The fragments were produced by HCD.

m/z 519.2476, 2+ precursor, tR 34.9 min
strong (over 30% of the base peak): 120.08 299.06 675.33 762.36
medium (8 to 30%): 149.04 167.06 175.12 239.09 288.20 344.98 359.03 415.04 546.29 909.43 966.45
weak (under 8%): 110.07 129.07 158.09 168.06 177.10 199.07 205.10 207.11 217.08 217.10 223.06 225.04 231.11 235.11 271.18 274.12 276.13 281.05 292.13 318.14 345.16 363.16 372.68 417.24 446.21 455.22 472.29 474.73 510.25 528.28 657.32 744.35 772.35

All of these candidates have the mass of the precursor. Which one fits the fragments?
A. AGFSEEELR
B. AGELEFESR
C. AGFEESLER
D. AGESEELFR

A; AGFSEEELR.

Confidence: 99%
Annotated peaks: immonium F 120.08, b2 129.07, y1-NH3 158.09, y1 175.12, internal GF-CO 177.10, internal SE-H2O 199.07, internal GF 205.10, internal FS-CO 207.11, internal SE 217.08, internal FS-H2O 217.10, internal FS 235.11, y2-NH3 271.18, internal GFS-H2O 274.12, b3 276.13, y2 288.20, internal GFS 292.13, b4-H2O 345.16, b4 363.16, y6-H2O++ 372.68, y3 417.24, y7-H2O++ 446.21, y7++ 455.22, y8-H2O++ 474.73, precursor-H2O++ 510.25, y4-H2O 528.28, y4 546.29, y5-H2O 657.32, y5 675.33, y6-H2O 744.35, y6 762.36, y7 909.43, y8 966.45